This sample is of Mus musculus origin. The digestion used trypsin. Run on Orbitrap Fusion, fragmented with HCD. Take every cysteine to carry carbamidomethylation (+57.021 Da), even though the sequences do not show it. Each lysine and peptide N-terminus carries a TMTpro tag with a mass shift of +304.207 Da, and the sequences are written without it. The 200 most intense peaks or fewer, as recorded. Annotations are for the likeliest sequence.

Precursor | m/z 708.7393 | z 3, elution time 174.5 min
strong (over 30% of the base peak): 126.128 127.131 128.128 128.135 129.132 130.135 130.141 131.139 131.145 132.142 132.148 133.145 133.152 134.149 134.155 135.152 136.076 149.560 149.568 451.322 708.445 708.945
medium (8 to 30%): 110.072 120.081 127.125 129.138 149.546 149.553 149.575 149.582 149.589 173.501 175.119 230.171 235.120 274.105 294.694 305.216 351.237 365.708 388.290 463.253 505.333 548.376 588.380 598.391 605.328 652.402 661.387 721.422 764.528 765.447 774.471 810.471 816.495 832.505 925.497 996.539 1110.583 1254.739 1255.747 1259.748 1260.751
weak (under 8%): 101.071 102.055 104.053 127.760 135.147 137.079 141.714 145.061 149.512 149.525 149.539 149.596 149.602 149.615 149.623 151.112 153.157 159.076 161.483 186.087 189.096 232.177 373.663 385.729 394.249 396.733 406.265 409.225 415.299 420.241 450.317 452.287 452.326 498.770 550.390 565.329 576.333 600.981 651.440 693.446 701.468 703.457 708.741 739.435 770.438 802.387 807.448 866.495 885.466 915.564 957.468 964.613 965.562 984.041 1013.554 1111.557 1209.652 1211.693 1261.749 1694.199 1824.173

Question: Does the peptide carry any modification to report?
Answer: Negative.

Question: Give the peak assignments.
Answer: 110.072 [imm H], 120.081 [imm F], 126.128 [reporter], 127.125 [reporter], 127.131 [reporter], 128.128 [reporter], 128.135 [reporter], 129.132 [reporter], 129.138 [reporter], 130.135 [reporter], 130.141 [reporter], 131.139 [reporter], 131.145 [reporter], 132.142 [reporter], 132.148 [reporter], 133.145 [reporter], 133.152 [reporter], 134.149 [reporter], 134.155 [reporter], 135.147 [reporter], 135.152 [reporter], 274.105 [SAD internal], 294.694 [y2++], 305.216 [tag ion], 351.237 [y3++], 406.265 [b1], 451.322 [y1], 452.326 [y1 13C], 505.333 [b2], 588.380 [y2], 652.402 [b3], 701.468 [y3], 708.741 [precursor+++], 721.422 [b4-H2O], 739.435 [b4], 810.471 [b5], 816.495 [y4], 915.564 [y5], 925.497 [b6], 996.539 [b7], 1110.583 [b8], 1209.652 [b9]

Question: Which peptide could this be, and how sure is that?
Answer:
#1 TVFSADANVVDLHK, probability 99%

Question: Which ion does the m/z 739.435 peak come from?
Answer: m/z 739.435, ion b4, the first 4 residues (TVFS), charge 1+.

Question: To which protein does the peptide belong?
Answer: DNA replication complex GINS protein PSF3 (Gins3, Q9CY94), residues 98 to 111.